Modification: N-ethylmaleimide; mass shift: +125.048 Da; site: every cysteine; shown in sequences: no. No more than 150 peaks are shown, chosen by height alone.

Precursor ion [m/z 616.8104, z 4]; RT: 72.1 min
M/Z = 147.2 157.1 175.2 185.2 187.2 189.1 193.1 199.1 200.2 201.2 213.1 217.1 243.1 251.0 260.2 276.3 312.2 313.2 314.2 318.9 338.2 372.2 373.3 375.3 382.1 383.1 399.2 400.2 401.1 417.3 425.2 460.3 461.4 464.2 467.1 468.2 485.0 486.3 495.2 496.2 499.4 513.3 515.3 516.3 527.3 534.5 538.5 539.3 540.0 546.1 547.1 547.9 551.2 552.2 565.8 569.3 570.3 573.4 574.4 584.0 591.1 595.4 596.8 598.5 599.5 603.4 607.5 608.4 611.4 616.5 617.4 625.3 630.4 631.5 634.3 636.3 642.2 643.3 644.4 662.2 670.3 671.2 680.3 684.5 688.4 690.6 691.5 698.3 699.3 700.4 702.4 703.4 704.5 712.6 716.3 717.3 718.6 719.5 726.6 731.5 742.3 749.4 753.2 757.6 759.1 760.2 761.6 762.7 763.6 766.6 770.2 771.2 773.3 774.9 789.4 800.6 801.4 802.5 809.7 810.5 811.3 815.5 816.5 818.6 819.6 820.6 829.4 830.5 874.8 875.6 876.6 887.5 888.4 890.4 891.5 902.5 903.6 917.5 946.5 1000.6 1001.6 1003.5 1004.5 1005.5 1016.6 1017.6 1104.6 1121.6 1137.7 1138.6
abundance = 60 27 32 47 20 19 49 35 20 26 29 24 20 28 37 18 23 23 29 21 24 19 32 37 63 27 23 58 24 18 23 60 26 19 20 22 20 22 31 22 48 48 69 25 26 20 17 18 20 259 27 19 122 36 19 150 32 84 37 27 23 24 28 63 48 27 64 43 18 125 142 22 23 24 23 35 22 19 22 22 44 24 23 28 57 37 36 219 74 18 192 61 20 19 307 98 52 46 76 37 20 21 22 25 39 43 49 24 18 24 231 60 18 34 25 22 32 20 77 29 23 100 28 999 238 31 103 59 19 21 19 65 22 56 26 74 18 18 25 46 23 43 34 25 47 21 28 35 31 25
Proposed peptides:
#1 (+42.01)-HASSGSFLPSANEHLKEDLNLR	0.80
Precursor neutral mass: 2463.212 Da
Marked peaks: y14^2 at 818.6; b7 at 716.3; y14^3 at 546.1; y13^2 at 770.2; b7-18 at 698.3; b6 at 569.3; b6-18 at 551.2; b8 at 829.4; b7 iso1 at 717.3; b7-18 iso1 at 699.3; y4 at 515.3; y7 at 887.5; b8 iso1 at 830.5; y8 at 1000.6; b6-18 iso1 at 552.2; b6 iso1 at 570.3; y1 at 175.2; y9 at 1137.7; y9 iso1 at 1138.6; y4 iso1 at 516.3; b3 at 338.2; b4 at 425.2; y8 iso1 at 1001.6; y5 at 630.4; y7 iso1 at 888.4

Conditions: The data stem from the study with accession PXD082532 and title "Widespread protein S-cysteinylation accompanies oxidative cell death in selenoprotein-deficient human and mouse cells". The study covers Homo sapiens and Mus musculus. Protease: trypsin. Tandem mass spectra were obtained on Orbitrap Fusion Lumos by means of HCD fragmentation. The fragment scans are low resolution (about ±0.5 m/z).